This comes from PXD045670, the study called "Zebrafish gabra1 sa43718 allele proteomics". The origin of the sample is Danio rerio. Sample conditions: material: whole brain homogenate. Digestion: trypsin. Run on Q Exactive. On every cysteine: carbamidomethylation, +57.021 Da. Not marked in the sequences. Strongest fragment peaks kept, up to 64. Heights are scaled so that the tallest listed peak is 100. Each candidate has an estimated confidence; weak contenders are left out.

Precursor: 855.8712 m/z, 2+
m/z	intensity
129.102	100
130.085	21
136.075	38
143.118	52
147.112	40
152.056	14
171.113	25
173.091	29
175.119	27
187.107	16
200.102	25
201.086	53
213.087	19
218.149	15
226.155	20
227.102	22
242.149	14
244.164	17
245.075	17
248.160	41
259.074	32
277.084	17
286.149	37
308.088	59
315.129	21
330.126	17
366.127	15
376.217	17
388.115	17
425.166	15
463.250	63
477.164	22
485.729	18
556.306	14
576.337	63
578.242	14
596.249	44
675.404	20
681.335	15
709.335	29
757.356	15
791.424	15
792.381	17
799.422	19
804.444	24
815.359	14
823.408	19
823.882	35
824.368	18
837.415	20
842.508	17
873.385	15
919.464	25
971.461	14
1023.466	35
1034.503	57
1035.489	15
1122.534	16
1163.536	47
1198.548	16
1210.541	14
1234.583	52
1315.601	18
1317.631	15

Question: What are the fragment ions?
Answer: 147.112 -> y1+, 248.160 -> y2+, 376.217 -> y3+, 463.250 -> y4+, 576.337 -> y5+, 675.404 -> y6+, 804.444 -> y7+, 919.464 -> y8+, 1034.503 -> y9+, 1163.536 -> y10+, 1234.583 -> y11+, 201.086 -> b2+, 330.126 -> b3+, 477.164 -> b4+, 129.102 -> y1-H2O+, 130.085 -> y1-NH3+, 173.091 -> a2+

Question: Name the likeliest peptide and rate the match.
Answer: AEEM(+15.99)AEDDEVLSQTK (prob. 99%)